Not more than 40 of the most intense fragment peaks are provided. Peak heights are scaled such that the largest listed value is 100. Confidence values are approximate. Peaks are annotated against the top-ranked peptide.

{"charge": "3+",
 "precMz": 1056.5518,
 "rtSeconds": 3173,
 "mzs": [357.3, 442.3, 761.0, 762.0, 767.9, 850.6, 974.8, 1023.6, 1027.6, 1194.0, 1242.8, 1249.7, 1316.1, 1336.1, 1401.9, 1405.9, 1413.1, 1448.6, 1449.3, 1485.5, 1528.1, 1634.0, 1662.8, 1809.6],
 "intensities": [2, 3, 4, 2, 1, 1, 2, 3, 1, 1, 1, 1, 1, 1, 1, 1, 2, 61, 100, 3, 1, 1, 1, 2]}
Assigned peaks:
| m/z | ion |
|---|---|
| 1448.6 | b26++ |
Peptide: SVPPEREIVSVIPEEFIVDGFDGIRDPR
Chance of being right: 60%
Next best: something else (prob. 40%)
Observed mass: 3166.634 Da

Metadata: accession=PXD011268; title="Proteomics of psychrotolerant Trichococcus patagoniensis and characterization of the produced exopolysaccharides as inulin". Taxon: Trichococcus patagoniensis. Sample details: strain: DSM 18806T; material: cells; treatment: growth at 30 °C; extract: French press lysate, in-gel tryptic digest; fraction: gel slice b. The proteins had been digested by trypsin. Fragmentation by CID; spectra measured on LTQ Orbitrap. Fragment tolerance: 0.5 m/z.